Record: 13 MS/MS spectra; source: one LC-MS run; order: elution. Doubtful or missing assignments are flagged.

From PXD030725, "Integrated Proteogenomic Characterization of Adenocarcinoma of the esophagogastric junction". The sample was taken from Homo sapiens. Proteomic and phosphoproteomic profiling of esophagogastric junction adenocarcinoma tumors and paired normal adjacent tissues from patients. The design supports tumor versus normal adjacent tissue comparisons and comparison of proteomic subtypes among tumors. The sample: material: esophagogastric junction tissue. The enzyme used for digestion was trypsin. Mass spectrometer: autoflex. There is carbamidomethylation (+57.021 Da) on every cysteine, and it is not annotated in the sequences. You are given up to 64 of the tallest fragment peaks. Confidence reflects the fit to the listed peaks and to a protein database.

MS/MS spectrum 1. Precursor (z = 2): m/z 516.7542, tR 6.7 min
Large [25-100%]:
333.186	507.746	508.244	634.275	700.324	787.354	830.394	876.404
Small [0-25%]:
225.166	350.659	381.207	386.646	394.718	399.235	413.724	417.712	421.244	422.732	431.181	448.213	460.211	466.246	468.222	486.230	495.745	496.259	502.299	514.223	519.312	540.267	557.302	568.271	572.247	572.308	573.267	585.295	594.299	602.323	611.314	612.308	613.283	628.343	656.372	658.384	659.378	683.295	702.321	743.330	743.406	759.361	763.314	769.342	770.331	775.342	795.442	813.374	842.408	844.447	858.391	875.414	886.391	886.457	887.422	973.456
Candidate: RLEGEDSAR
Certainty: 99%
Mass error: -5.6 ppm
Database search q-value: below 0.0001
Interpreted peaks: [(333.186, "y3"), (399.235, "b3"), (431.181, "y4-NH3"), (448.213, "y4"), (507.746, "precursor-H2O^2+"), (508.244, "precursor-NH3^2+"), (557.302, "a5"), (568.271, "b5-NH3"), (585.295, "b5"), (634.275, "y6"), (683.295, "b6-NH3"), (700.324, "b6"), (759.361, "a7"), (763.314, "y7"), (769.342, "b7-H2O"), (770.331, "b7-NH3"), (787.354, "b7"), (830.394, "a8"), (858.391, "b8"), (876.404, "y8")]

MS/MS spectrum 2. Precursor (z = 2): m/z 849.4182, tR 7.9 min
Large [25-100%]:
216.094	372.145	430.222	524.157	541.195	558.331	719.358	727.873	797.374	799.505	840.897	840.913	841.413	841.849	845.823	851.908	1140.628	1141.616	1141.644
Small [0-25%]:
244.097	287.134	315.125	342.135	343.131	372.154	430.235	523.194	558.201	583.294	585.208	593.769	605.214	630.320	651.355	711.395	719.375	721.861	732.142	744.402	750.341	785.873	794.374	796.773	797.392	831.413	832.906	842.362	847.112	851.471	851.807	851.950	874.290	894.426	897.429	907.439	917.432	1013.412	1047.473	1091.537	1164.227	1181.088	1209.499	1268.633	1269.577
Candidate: NEQGEPEDLKKPEGK
Certainty: 90%
Mass error: -2.9 ppm
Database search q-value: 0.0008
Interpreted peaks: [(216.094, "a2"), (244.097, "b2"), (342.135, "int PED"), (372.154, "b3"), (430.235, "y4"), (541.195, "b5-NH3"), (558.331, "y5"), (719.358, "y13-NH3^2+"), (727.873, "y13^2+"), (799.505, "y7"), (840.913, "precursor-NH3^2+"), (841.413, "precursor-NH3^2+ isotope"), (1140.628, "y10"), (1268.633, "b11")]

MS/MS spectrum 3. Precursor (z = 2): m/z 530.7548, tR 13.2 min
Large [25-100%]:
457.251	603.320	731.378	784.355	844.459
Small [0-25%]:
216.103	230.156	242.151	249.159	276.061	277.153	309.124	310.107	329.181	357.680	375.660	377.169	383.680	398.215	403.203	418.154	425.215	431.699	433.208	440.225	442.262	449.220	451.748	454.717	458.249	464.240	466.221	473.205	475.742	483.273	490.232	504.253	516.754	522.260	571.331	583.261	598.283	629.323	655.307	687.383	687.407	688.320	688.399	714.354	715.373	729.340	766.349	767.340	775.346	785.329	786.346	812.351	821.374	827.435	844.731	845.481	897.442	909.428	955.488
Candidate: YLYVMSER
Certainty: 60%
Interpreted peaks: [(249.159, "a2"), (277.153, "b2"), (383.680, "y6-H2O^2+"), (440.225, "b3"), (449.220, "y7^2+"), (766.349, "y6-H2O"), (767.340, "y6-NH3"), (784.355, "y6"), (897.442, "y7")]
Likely co-fragmented peptide: SQLQISNNR (2+, m/z 530.28): b3 329.181, y3 403.203, y4 490.232, y5 603.320, y6 731.378, y7 844.459

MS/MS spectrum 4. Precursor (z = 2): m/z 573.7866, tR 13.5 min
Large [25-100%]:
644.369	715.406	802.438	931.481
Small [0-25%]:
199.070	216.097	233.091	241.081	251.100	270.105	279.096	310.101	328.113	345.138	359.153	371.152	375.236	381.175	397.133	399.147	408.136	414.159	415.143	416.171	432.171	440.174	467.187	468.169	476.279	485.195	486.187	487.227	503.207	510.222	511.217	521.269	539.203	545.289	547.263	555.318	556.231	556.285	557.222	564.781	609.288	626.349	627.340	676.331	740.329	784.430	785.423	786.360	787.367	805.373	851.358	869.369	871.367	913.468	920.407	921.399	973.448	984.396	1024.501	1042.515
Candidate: SQESAAPTLSR
Certainty: 99%
Mass error: -7.9 ppm
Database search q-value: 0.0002
Interpreted peaks: [(199.070, "b2-NH3"), (216.097, "b2"), (328.113, "b3-NH3"), (345.138, "b3"), (359.153, "int ESAA"), (375.236, "y3"), (414.159, "b4-H2O"), (415.143, "b4-NH3"), (432.171, "b4"), (476.279, "y4"), (485.195, "b5-H2O"), (503.207, "b5"), (521.269, "y10-H2O^2+"), (555.318, "y5-H2O"), (556.231, "b6-H2O"), (557.222, "b6-NH3"), (564.781, "precursor-H2O^2+"), (627.340, "y6-NH3"), (644.369, "y6"), (715.406, "y7"), (784.430, "y8-H2O"), (802.438, "y8"), (913.468, "y9-H2O"), (931.481, "y9"), (1042.515, "y10-NH3")]
Likely co-fragmented peptide: YDEMVESM[Oxidation]K (2+, m/z 574.23): b2 279.096, b3 408.136, y4 510.222, y5 609.288, y6 740.329, y7 869.369, y8 984.396

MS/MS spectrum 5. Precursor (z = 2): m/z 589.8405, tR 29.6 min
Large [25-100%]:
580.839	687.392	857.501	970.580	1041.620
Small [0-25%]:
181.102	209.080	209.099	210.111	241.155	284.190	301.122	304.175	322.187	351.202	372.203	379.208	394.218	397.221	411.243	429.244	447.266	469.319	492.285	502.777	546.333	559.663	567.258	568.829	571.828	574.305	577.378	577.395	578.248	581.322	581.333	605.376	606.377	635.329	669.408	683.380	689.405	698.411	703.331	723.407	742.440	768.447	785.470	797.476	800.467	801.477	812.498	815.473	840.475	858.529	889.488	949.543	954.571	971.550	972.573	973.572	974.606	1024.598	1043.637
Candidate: HALGLDGLARR
Certainty: 40%
Close rivals: HAGLLDGLARR - 35%
Interpreted peaks, assuming the first: [(304.175, "b3-H2O"), (322.187, "b3"), (379.208, "b4"), (429.244, "y8^2+"), (492.285, "b5"), (502.777, "b10^2+"), (580.839, "precursor-H2O^2+"), (581.333, "precursor-NH3^2+"), (687.392, "y6"), (800.467, "y7"), (840.475, "y8-NH3"), (857.501, "y8"), (970.580, "y9"), (1024.598, "y10-NH3"), (1041.620, "y10")]

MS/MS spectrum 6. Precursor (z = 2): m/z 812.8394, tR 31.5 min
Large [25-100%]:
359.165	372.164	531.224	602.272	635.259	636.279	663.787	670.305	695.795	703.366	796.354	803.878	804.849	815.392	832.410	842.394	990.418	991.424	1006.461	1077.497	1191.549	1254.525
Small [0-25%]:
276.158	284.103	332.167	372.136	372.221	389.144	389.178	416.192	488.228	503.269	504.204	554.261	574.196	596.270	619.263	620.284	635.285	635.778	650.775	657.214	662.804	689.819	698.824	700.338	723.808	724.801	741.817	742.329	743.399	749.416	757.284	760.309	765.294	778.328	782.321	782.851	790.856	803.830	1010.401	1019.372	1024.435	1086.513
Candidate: AYHMVCLDPDM[Oxidation]EK
Certainty: 90%
Mass error: -5.5 ppm
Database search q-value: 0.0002
Interpreted peaks: [(276.158, "y2"), (372.164, "b3"), (602.272, "b5"), (635.259, "y5"), (695.795, "y11^2+"), (803.830, "precursor-H2O^2+"), (990.418, "b8")]

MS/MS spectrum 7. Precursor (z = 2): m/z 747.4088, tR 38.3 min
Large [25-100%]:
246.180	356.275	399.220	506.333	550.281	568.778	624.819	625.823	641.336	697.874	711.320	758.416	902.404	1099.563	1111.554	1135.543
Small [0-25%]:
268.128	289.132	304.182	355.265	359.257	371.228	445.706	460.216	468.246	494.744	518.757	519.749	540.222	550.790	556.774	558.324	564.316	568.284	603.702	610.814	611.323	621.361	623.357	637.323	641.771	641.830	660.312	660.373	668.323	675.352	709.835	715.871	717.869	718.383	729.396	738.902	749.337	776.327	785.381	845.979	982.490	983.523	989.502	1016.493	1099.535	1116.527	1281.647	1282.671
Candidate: VLGIESHHDFLVK
Certainty: 99%
Mass error: -0.5 ppm
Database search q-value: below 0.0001
Interpreted peaks: [(246.180, "y2"), (494.744, "b9^2+"), (506.333, "y4"), (568.284, "b10^2+"), (621.361, "y5"), (624.819, "b11^2+"), (641.336, "y11^2+"), (697.874, "y12^2+"), (718.383, "b7-H2O"), (738.902, "precursor-NH3^2+"), (758.416, "y6"), (1111.554, "y9"), (1135.543, "b10"), (1281.647, "y11")]

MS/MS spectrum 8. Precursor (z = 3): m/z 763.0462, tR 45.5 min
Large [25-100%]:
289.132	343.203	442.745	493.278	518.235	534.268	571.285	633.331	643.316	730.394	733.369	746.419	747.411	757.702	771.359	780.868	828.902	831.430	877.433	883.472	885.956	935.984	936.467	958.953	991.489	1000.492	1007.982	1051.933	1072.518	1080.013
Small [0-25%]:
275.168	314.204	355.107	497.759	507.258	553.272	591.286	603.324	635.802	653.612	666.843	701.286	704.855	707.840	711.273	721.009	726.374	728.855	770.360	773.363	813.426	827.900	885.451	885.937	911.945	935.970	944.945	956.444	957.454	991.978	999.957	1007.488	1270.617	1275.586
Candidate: KCQTIVTWEEEHLVCVQK
Certainty: 99%
Mass error: +1.4 ppm
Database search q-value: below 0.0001
Interpreted peaks: [(275.168, "y2"), (289.132, "b2"), (314.204, "int TIV"), (497.759, "y8-H2O^2+"), (518.235, "b4"), (534.268, "y4"), (571.285, "y9^2+"), (633.331, "y5"), (635.802, "y10^2+"), (728.855, "y11^2+"), (730.394, "b6"), (746.419, "y6"), (770.360, "y12-H2O^2+"), (771.359, "b12^2+"), (813.426, "b7-H2O"), (827.900, "b13^2+"), (828.902, "y13^2+"), (831.430, "b7"), (877.433, "b14^2+"), (883.472, "y7"), (885.451, "y14^2+"), (885.956, "y14^2+ isotope"), (935.970, "y15^2+"), (957.454, "b15^2+"), (991.489, "y16-NH3^2+"), (1000.492, "b8-NH3"), (1080.013, "y17^2+"), (1270.617, "y10"), (1275.586, "b10")]

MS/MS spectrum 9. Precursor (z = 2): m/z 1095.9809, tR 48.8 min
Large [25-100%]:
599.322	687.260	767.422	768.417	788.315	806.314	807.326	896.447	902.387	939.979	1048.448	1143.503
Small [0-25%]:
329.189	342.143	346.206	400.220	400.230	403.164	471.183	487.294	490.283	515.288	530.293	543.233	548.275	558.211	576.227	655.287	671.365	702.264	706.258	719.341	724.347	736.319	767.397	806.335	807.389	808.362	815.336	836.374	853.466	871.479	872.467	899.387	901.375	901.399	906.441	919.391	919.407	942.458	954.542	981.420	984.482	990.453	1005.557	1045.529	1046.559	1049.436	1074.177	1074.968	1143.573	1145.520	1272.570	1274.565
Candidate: [Gln->pyro-Glu]-QTFESETLECSEPAAQAGPR
Certainty: 90%
Mass error: -2.9 ppm
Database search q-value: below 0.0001
Interpreted peaks: [(329.189, "y3"), (342.143, "b3-H2O"), (400.230, "y4"), (403.164, "int LEC"), (471.183, "b4-H2O"), (558.211, "b5-H2O"), (576.227, "b5"), (599.322, "y6"), (687.260, "b6-H2O"), (767.422, "y8"), (788.315, "b7-H2O"), (806.314, "b7"), (808.362, "y15^2+"), (896.447, "y9"), (901.399, "b8-H2O"), (902.387, "b8-NH3"), (919.407, "b8"), (981.420, "y18-NH3^2+"), (1048.448, "b9"), (1143.503, "y11"), (1272.570, "y12")]

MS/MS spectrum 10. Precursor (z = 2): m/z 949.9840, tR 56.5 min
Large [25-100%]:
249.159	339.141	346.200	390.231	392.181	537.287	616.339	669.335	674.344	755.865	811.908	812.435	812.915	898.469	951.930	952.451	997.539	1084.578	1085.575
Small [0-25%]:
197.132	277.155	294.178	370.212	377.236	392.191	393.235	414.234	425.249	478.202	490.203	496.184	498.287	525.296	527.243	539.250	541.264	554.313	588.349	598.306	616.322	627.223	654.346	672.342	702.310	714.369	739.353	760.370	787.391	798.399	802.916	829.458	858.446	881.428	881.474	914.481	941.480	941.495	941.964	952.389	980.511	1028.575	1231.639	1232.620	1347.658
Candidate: YILYDFSVTSNHLQAK
Certainty: 90%
Mass error: -2.1 ppm
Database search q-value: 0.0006
Interpreted peaks: [(249.159, "a2"), (277.155, "b2"), (339.141, "int SNH"), (392.181, "int LYD"), (539.250, "int LYDF"), (616.322, "y11^2+"), (811.908, "y14^2+"), (898.469, "y8"), (980.511, "y9-NH3"), (997.539, "y9"), (1084.578, "y10"), (1231.639, "y11")]

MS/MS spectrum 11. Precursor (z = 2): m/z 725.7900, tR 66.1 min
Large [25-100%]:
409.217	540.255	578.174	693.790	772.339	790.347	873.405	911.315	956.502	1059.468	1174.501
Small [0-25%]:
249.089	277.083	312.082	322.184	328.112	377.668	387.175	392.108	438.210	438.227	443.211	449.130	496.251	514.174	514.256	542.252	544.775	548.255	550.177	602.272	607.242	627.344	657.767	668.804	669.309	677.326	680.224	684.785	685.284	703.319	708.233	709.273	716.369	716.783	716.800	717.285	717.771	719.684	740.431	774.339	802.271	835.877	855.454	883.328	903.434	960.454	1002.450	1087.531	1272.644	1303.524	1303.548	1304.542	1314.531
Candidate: M[Oxidation]EDGEFWMSFR
Certainty: 99%
Mass error: -2.7 ppm
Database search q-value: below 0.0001
Interpreted peaks: [(249.089, "a2"), (277.083, "b2"), (322.184, "y2"), (328.112, "b3-CH4SO"), (392.108, "b3"), (409.217, "y3"), (449.130, "b4"), (514.174, "b5-CH4SO"), (540.255, "y4"), (550.177, "a5"), (578.174, "b5"), (693.790, "precursor-CH4SO^2+"), (716.783, "precursor-H2O^2+"), (717.285, "precursor-NH3^2+"), (873.405, "y6"), (883.328, "a7"), (911.315, "b7"), (1002.450, "y7"), (1059.468, "y8"), (1174.501, "y9"), (1303.548, "y10"), (1304.542, "y10 isotope")]

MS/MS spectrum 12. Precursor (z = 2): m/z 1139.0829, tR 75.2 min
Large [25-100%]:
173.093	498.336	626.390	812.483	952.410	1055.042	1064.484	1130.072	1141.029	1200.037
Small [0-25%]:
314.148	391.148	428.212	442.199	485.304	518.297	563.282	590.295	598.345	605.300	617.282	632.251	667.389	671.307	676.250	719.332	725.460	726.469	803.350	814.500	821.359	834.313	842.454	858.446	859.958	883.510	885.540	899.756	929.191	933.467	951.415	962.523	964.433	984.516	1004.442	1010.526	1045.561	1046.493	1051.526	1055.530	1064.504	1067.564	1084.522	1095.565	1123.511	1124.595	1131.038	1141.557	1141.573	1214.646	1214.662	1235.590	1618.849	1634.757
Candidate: AVSTSDTGTMLGLCASVQPLLR
Certainty: 90%
Mass error: +0.3 ppm
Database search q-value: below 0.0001
Interpreted peaks: [(428.212, "b5-H2O"), (498.336, "y4"), (598.345, "y11-H2O^2+"), (626.390, "y5"), (719.332, "b8"), (725.460, "y6"), (812.483, "y7"), (951.415, "b10"), (1010.526, "y19^2+"), (1046.493, "b11-H2O"), (1064.484, "b11"), (1130.072, "precursor-H2O^2+")]

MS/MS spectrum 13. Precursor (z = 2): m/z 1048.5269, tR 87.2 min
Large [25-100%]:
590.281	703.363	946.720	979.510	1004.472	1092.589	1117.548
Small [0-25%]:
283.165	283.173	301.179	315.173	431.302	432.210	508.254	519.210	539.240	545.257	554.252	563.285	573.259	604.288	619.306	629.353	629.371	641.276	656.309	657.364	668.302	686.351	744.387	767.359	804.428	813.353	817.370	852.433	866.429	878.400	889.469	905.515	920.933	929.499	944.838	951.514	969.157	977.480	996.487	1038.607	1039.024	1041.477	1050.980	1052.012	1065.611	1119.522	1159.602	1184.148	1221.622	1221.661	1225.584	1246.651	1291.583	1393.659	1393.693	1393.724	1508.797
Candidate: EDVVFLYLIEMDSQLPGK
Certainty: 85%
Mass error: -7.4 ppm
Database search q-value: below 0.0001
Interpreted peaks: [(590.281, "b5"), (629.371, "y6"), (703.363, "b6"), (744.387, "y7"), (866.429, "b7"), (951.514, "a8"), (979.510, "b8"), (1004.472, "y9"), (1092.589, "b9"), (1117.548, "y10"), (1221.622, "b10"), (1393.693, "y12")]